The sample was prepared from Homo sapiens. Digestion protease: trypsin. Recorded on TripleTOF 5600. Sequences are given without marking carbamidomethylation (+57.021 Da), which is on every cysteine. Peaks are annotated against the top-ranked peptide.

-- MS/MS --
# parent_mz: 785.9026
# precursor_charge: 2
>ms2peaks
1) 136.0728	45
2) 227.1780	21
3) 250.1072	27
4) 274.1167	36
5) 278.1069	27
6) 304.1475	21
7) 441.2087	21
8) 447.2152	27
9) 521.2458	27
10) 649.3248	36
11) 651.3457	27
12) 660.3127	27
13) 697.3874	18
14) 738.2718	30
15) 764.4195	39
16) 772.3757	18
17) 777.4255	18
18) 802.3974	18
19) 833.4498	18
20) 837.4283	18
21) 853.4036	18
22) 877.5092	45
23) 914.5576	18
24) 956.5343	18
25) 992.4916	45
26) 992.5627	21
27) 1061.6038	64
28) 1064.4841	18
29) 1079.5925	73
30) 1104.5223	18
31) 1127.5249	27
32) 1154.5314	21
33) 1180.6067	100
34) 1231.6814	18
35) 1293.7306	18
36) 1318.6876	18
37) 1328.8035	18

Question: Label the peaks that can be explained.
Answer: y5 651.3457; y6 764.4195; y7 877.5092; y9 1079.5925; y10 1180.6067; y11 1293.7306; imm(Y) 136.0728

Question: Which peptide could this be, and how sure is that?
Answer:
* YNLTSDIIESIFR, 0.99